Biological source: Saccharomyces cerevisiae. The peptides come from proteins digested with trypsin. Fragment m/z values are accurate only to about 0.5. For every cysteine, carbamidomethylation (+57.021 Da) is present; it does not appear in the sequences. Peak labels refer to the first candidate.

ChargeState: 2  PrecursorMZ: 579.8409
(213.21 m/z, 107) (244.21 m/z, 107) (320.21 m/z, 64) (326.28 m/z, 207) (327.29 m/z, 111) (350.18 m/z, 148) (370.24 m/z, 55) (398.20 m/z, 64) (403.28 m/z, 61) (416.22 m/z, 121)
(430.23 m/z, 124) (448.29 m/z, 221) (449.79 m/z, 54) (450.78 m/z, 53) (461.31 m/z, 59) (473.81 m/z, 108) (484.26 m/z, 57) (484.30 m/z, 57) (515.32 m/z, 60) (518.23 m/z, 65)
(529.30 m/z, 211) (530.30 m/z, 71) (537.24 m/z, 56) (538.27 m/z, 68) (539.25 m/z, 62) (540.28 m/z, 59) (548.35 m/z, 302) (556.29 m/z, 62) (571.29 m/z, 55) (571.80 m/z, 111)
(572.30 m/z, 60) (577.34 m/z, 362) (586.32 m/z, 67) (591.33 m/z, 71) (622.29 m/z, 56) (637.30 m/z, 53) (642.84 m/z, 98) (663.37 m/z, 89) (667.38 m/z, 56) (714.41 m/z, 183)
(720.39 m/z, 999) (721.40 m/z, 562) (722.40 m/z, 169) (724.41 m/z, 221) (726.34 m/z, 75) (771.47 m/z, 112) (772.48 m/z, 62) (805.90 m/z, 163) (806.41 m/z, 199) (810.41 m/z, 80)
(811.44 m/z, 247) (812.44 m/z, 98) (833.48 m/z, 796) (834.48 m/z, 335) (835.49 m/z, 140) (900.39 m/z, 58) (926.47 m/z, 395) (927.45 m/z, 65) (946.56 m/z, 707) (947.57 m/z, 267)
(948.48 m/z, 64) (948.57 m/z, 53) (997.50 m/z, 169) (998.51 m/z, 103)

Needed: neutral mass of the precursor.
The expression (m/z − 1.00728) × 2 evaluates to 1157.667 Da.

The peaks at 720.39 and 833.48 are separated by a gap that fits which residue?
The spacing comes out at 113.09. That corresponds to leucine or isoleucine (L/I), residue mass 113.08.

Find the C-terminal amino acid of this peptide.
Threonine, written T.

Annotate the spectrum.
213.21 = b2 | 326.28 = b3 | 461.31 = y5 | 473.81 = y10²⁺ | 548.35 = y6 | 663.37 = y7 | 720.39 = y8 | 721.40 = y8 M+1 | 833.48 = y9 | 834.48 = y9 M+1 | 946.56 = y10 | 947.57 = y10 M+1

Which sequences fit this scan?
VIILGDSGVGKT
Estimated confidence: very strong

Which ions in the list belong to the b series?
b2 and b3.

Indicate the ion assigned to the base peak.
m/z 720.39, ion y8, the last 8 residues (GDSGVGKT), charge 1+.

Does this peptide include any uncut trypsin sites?
1 (after K11).